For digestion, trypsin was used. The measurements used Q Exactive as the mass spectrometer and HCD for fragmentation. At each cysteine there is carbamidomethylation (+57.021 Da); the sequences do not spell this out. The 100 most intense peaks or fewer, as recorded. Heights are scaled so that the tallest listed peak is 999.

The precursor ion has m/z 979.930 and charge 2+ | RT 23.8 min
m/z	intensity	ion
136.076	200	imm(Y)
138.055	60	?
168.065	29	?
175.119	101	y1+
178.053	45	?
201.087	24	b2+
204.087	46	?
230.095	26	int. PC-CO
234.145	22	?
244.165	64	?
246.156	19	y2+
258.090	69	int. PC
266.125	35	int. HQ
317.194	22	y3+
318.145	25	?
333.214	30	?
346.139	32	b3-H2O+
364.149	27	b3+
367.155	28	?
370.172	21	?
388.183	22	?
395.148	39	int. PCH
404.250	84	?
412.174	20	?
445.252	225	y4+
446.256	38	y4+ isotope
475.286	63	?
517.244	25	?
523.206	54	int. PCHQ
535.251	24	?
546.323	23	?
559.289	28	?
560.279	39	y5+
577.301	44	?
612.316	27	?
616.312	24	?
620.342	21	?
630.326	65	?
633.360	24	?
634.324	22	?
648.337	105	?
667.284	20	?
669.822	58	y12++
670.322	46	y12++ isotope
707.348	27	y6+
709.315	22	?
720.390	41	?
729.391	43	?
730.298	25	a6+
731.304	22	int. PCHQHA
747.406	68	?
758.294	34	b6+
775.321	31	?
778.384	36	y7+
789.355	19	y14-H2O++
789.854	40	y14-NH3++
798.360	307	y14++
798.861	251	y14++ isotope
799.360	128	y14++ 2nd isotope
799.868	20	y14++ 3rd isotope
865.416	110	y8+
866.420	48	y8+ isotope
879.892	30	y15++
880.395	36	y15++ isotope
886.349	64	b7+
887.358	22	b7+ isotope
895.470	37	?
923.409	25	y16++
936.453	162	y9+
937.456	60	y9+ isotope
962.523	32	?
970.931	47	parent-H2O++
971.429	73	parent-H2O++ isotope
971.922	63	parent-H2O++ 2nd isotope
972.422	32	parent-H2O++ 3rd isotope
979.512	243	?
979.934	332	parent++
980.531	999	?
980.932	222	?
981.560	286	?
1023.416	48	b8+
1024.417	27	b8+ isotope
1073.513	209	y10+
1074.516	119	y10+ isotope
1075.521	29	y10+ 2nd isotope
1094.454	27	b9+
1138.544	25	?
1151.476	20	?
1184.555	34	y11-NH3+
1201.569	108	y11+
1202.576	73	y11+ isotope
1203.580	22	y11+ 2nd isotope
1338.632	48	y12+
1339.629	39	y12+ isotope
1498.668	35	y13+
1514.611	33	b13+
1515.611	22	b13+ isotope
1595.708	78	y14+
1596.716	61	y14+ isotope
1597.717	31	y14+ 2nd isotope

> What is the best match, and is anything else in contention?
* [+42.0106]-ASYPCHQHASAFDQAAR (prob. 99%)

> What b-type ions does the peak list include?
b2, b3, b6, b7, b8, b9 and b13.

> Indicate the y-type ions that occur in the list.
y1, y2, y3, y4, y5, y6, y7, y8, y9, y10, y11, y12, y13, y14, y15 and y16.

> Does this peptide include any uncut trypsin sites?
No missed cleavages.